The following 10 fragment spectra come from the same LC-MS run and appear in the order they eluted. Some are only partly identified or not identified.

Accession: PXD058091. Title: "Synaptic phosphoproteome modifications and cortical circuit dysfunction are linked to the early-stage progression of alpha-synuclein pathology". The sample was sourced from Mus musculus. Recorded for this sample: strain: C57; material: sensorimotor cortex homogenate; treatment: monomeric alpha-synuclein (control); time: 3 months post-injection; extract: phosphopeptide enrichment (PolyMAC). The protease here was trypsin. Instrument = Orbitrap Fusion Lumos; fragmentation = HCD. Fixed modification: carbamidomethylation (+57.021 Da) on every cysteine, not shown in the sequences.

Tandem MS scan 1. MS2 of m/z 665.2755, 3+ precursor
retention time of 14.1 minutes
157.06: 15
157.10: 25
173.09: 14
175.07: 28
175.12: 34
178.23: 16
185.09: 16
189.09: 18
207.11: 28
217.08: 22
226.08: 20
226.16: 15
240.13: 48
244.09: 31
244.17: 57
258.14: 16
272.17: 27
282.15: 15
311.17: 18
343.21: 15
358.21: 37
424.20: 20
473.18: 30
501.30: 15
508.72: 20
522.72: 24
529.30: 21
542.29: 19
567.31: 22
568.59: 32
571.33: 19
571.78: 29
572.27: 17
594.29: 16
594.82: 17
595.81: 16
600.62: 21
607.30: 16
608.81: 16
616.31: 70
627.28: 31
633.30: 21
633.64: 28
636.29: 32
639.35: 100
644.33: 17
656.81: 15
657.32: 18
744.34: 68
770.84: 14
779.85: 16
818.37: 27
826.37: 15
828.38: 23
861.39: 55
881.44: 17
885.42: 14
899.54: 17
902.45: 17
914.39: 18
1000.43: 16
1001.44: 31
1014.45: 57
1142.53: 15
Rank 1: SSSFSEEKGES[+79.9663]DDEKPR
Confidence: near certain, 98%
Chemical formula: C77H121N22O38P | Measured neutral mass: 1992.805 Da | Order taken from the database: S3-D13, E14-K15
Interpreted peaks:
157.06 → b2-H2O
175.07 → b2
175.12 → y1
244.09 → b3-H2O
272.17 → y2
529.30 → y4
571.78 → y10-H3PO4²⁺
636.29 → y11-H3PO4²⁺
744.34 → y13-H3PO4²⁺
828.38 → y7-H3PO4
861.39 → y15-H3PO4²⁺
1014.45 → y9-H3PO4

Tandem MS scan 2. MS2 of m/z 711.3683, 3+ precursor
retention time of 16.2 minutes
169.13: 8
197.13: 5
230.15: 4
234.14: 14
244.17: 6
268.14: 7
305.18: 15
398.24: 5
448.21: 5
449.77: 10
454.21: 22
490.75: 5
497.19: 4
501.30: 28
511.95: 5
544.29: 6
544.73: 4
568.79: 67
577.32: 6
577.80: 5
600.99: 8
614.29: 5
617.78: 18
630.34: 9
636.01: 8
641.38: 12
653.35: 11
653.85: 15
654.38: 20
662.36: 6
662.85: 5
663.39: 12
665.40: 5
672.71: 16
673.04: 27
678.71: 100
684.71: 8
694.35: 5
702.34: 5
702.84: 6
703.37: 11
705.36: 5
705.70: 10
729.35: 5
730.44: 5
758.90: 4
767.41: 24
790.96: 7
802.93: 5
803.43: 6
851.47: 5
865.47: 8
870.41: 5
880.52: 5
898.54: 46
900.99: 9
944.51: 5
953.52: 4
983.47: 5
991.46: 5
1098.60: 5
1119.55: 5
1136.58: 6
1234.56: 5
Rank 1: [-17.0265]-QRADSRES[+79.9663]LKPATKPVASK
Confidence: toss-up, 60%
Could also be: [-17.0265]-QRADS[+79.9663]RESLKPATKPVASK [toss-up, 40%]
Localization is not certain.
Measured neutral mass: 2131.083 Da
Interpreted peaks, assuming the first:
169.13 → internal PV-CO
197.13 → internal PV
230.15 → internal TK
234.14 → y2
268.14 → b2
305.18 → y3
398.24 → internal KPAT
448.21 → b8-H3PO4²⁺
449.77 → y9²⁺
454.21 → b4
497.19 → b8²⁺
501.30 → y5
544.73 → b9-H2O²⁺
568.79 → b10-H3PO4²⁺
617.78 → b10²⁺
678.71 → precursor-H3PO4³⁺
703.37 → b13-H3PO4²⁺
705.36 → precursor-H2O³⁺
705.70 → precursor-NH3³⁺
730.44 → y7
767.41 → b14-H3PO4²⁺
790.96 → y15-H3PO4²⁺
865.47 → b16-H3PO4²⁺
880.52 → y9-H2O
898.54 → y9
900.99 → b17-H3PO4²⁺
944.51 → b18-H3PO4²⁺
1136.58 → b10-H3PO4
1234.56 → b10

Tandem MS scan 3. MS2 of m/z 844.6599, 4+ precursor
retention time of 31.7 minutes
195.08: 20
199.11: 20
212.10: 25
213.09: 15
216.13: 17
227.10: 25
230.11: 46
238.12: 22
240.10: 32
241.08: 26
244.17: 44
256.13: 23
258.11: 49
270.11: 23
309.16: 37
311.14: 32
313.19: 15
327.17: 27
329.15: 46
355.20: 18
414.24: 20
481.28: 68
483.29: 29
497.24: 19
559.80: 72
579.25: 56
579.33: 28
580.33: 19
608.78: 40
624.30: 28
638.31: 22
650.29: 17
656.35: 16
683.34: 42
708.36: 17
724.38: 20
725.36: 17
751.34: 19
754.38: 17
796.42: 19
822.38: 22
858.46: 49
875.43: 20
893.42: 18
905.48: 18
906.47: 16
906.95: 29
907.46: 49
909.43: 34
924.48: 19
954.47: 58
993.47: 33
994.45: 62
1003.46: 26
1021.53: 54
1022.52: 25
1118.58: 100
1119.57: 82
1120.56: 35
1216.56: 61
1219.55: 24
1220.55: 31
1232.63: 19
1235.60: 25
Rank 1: QEAPSTKGPDPEPTQPGTVKNPPEAATAPAS[+79.9663]PK
Confidence: very likely, 90%
Chemical formula: C142H228N39O54P | Measured neutral mass: 3374.610 Da | Order taken from the database: Q1-E2, P4-Q15, P16-N21, P22-E24, P29-S31, P32-K33
Interpreted peaks:
199.11 → internal PT
212.10 → internal NP
213.09 → internal PD
227.10 → internal PE
230.11 → a2
238.12 → internal APS-H2O
240.10 → b2-H2O
241.08 → b2-NH3
244.17 → y2
256.13 → internal APS
258.11 → b2
270.11 → internal GPD
309.16 → internal NPP
311.14 → b3-H2O
313.19 → y3-H3PO4
327.17 → internal PTQ
329.15 → b3
355.20 → internal PGTV
414.24 → internal PSTK
481.28 → y5-H3PO4
483.29 → internal PGTVK
497.24 → b10-H2O²⁺
559.80 → y12-H3PO4²⁺
579.25 → y5
608.78 → y12²⁺
650.29 → y6
751.34 → y7
822.38 → y8
893.42 → y9
906.95 → y18²⁺
907.46 → y18²⁺ iso1
924.48 → y10-H3PO4
993.47 → b10-H2O
994.45 → b10-NH3
1021.53 → y11-H3PO4
1118.58 → y12-H3PO4
1120.56 → b22-NH3²⁺
1216.56 → y12
1219.55 → b12-H2O
1220.55 → b12-NH3
1232.63 → y13-H3PO4

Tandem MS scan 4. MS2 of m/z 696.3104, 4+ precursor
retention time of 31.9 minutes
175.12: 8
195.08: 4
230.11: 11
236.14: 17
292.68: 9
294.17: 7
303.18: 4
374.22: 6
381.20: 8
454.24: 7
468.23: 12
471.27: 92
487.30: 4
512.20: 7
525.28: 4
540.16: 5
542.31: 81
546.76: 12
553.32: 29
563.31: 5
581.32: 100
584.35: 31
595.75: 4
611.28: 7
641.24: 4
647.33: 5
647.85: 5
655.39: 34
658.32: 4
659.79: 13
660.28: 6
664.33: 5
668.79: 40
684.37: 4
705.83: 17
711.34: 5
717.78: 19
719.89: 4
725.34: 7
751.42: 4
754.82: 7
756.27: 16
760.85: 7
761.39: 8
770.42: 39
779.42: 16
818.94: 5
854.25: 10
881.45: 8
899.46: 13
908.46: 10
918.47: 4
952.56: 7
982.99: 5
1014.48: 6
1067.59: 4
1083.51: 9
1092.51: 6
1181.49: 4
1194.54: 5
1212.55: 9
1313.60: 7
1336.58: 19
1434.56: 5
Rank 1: RRGGPGPGM[+15.9949]M[+15.9949]CGAVSDLLSDTEEDDK
Confidence: toss-up, 40%
Measured neutral mass: 2781.212 Da
Interpreted peaks:
563.31 → b6-H2O
581.32 → b6
1194.54 → b23-H2O²⁺

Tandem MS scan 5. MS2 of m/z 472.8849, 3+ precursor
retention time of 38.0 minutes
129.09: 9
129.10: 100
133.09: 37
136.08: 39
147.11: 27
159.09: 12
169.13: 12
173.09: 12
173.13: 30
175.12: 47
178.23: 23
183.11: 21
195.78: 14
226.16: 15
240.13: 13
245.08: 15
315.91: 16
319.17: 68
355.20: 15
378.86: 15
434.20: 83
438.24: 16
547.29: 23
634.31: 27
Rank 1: TASLTS[+79.9663]AASIDGSR
Confidence: toss-up, 40%
Could also be: TAS[+79.9663]LTSAASIDGSR [long shot, 25%]; TASLT[+79.9663]SAASIDGSR [long shot, 15%]
Localization is not certain.
Measured neutral mass: 1415.633 Da
Interpreted peaks, assuming the first:
173.09 → b2
175.12 → y1
319.17 → y3
355.20 → b4-H2O
434.20 → y4
547.29 → y5
634.31 → y6

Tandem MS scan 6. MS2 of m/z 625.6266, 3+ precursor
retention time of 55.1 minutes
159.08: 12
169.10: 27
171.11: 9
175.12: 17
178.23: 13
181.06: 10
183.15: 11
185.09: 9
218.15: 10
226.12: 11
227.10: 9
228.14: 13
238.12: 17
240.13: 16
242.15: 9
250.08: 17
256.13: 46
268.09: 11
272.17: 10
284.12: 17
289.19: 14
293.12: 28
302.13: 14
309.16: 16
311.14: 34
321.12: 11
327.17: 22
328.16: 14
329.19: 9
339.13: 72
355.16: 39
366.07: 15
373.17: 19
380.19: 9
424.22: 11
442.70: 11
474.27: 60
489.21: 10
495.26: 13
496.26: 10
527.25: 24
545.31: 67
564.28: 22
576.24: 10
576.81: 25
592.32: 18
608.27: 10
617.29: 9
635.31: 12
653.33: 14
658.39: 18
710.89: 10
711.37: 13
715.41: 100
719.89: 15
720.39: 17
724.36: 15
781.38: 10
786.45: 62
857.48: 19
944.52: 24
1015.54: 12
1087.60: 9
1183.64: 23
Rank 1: [-17.0265]-QS[+79.9663]SAPASPAASAAGLAGQAAK
Confidence: likely, 70%
Could also be: [-17.0265]-QSS[+79.9663]APASPAASAAGLAGQAAK [long shot, 20%]; [-17.0265]-QSSAPAS[+79.9663]PAASAAGLAGQAAK [long shot, 5%]
Localization is not certain.
Measured neutral mass: 1873.858 Da
Interpreted peaks, assuming the first:
159.08 → internal SA
169.10 → internal AP
171.11 → internal GL
181.06 → b2-H3PO4
185.09 → internal SP
218.15 → y2
238.12 → internal SAP-H2O
240.13 → internal APA
242.15 → internal AGL
256.13 → internal SAP
268.09 → b3-H3PO4
289.19 → y3
327.17 → internal SAPA
328.16 → internal AGQA
339.13 → b4-H3PO4
366.07 → b3
424.22 → internal PASPA
474.27 → y5
545.31 → y6
592.32 → y14²⁺
658.39 → y7
710.89 → y17-H2O²⁺
711.37 → y17-NH3²⁺
715.41 → y8
719.89 → y17²⁺
720.39 → y17²⁺ iso1
786.45 → y9
857.48 → y10
944.52 → y11
1183.64 → y14

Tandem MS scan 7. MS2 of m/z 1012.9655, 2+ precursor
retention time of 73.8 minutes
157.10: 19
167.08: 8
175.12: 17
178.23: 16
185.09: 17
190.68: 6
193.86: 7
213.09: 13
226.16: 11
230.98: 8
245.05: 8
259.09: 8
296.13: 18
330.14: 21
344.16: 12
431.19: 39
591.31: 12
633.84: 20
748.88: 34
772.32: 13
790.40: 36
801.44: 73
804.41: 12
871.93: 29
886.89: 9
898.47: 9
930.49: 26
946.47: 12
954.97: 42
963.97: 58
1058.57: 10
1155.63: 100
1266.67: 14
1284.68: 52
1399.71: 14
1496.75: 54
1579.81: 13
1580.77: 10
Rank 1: SPYT[+79.9663]PDEPKEPIWVMR
Confidence: near certain, 99%
Chemical formula: C89H134N21O29PS | Measured neutral mass: 2023.916 Da | Order taken from the database: S1-P2, Y3-T4, P11-I12, W13-M15
Interpreted peaks:
157.10 → a2
167.08 → b2-H2O
175.12 → y1
185.09 → b2
213.09 → internal PD
226.16 → internal PK
330.14 → b3-H2O
431.19 → b4-H3PO4
591.31 → y4
633.84 → y10-H2O²⁺
748.88 → y12²⁺
772.32 → b7-H3PO4
790.40 → y13-H3PO4²⁺
801.44 → y6
871.93 → y14-H3PO4²⁺
930.49 → y7
963.97 → precursor-H3PO4²⁺
1058.57 → y8
1155.63 → y9
1266.67 → y10-H2O
1284.68 → y10
1399.71 → y11
1496.75 → y12
1579.81 → y13-H3PO4

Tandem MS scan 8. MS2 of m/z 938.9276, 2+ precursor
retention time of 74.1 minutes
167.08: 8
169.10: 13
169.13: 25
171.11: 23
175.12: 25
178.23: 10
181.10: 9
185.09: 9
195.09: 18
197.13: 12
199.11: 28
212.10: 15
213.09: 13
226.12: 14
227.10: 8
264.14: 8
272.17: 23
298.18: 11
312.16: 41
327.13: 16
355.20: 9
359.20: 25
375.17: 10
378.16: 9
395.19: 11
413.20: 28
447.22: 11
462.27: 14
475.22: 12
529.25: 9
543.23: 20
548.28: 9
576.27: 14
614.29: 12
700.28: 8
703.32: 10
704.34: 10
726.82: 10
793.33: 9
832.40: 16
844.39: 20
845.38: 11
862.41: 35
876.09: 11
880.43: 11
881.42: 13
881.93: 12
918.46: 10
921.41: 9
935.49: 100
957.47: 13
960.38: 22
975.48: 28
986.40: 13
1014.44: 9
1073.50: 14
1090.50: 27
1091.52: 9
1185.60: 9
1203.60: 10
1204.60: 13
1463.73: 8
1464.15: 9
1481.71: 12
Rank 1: TPVDYIDLPYSSS[+79.9663]PSR
Confidence: likely, 75%
Could also be: TPVDYIDLPYS[+79.9663]SSPSR [long shot, 15%]; TPVDYIDLPYSS[+79.9663]SPSR [long shot, 10%]
Localization is not certain.
Measured neutral mass: 1875.841 Da
Interpreted peaks, assuming the first:
171.11 → a2
175.12 → y1
181.10 → b2-H2O
199.11 → b2
298.18 → b3
312.16 → internal PVD
359.20 → y3
395.19 → b4-H2O
413.20 → b4
475.22 → internal PVDY
548.28 → a5
576.27 → b5
862.41 → y8-H3PO4
960.38 → y8
1203.60 → y11-H3PO4
1204.60 → y11-H3PO4 iso1

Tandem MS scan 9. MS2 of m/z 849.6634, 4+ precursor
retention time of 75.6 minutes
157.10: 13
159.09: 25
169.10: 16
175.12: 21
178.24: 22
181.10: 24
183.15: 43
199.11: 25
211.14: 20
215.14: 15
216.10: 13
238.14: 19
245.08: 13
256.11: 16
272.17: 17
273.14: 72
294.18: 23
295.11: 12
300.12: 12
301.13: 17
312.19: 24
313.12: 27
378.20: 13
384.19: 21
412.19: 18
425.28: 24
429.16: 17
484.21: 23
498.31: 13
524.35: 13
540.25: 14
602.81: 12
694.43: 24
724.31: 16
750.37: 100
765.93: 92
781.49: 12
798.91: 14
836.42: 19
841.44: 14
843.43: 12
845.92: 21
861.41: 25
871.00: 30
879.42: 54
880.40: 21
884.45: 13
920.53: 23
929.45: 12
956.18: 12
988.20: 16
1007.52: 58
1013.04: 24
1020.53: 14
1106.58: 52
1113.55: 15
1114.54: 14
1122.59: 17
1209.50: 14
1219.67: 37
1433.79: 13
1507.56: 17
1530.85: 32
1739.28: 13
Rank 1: QSNVEDS[+79.9663]PEKTCSIPIPTIIVKEPSTSSSGK
Confidence: toss-up, 60%
Could also be: QSNVEDSPEKTCS[+79.9663]IPIPTIIVKEPSTSSSGK [long shot, 20%]; QSNVEDSPEKT[+79.9663]CSIPIPTIIVKEPSTSSSGK [long shot, 10%]
Localization is not certain.
Measured neutral mass: 3394.624 Da
Interpreted peaks, assuming the first:
216.10 → b2
294.18 → internal IPT-H2O
312.19 → internal IPT
313.12 → b3-NH3
378.20 → y4
412.19 → b4-NH3
425.28 → internal IPTI
524.35 → internal PTIIV
540.25 → b5-H2O
750.37 → y8
765.93 → y15²⁺
871.00 → y17²⁺
879.42 → y9
1007.52 → y10
1106.58 → y11
1219.67 → y12
1433.79 → y14
1530.85 → y15

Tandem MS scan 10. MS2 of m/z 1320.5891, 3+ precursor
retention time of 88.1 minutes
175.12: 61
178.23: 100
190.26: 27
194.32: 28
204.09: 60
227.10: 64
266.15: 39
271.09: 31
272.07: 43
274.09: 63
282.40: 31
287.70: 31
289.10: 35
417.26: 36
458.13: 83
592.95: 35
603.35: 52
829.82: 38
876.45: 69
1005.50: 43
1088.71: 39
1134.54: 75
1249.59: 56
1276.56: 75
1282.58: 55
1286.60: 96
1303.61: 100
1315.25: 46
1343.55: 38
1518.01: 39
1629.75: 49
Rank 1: QCEGITS[+79.9663]PEGSKSIVEGIIEEEEEDEEGSESVNKR
Confidence: toss-up, 45%
Could also be: QCEGIT[+79.9663]SPEGSKSIVEGIIEEEEEDEEGSESVNKR [long shot, 10%]
Localization is not certain.
Measured neutral mass: 3958.745 Da
Interpreted peaks, assuming the first:
175.12 → y1
227.10 → internal PE
271.09 → b2-H2O
272.07 → b2-NH3
417.26 → y3
458.13 → b4-NH3
603.35 → y5
876.45 → y8
1005.50 → y9
1134.54 → y10
1249.59 → y11
1282.58 → b23-H2O²⁺
1303.61 → y23²⁺